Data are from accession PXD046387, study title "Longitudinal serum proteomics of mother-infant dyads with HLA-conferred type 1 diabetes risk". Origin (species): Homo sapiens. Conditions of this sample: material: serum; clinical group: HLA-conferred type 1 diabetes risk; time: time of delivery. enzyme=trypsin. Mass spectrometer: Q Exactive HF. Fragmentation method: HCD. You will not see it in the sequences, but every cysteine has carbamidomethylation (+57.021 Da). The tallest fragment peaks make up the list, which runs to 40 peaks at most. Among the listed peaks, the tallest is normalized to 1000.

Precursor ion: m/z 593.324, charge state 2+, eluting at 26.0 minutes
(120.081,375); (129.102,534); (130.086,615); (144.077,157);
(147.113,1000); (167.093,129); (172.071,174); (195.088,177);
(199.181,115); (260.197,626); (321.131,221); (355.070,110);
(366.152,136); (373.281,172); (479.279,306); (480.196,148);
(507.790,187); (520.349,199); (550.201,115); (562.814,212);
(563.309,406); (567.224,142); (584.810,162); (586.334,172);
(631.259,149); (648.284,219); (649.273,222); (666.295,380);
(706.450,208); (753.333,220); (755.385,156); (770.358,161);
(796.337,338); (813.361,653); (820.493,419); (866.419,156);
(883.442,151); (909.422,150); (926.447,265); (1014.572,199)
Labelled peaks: 147.113 y1, 260.197 y2, 373.281 y3, 520.349 y4, 706.450 y6, 820.493 y7, 479.279 y8++, 1014.572 y9, 507.790 y9++, 172.071 b1, 366.152 b3, 480.196 b4, 567.224 b5, 666.295 b6, 813.361 b7, 926.447 b8, 129.102 y1-H2O, 130.086 y1-NH3, 550.201 b5-NH3, 648.284 b6-H2O, 649.273 b6-NH3, 796.337 b7-NH3, 909.422 b8-NH3, 144.077 a1, 584.810 precursor-NH3++, 167.093 internal GH-CO, 195.088 internal GH, 120.081 imm(F)
Top hit: [+43.0058]-QGHNSVFLIK - 90%
Elemental formula: C53H84N16O15
Explained intensity: 79%
Backbone bonds with an ion: 9 of 9
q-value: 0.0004
From protein: Hemopexin (HPX, P02790)
Taxon: Homo sapiens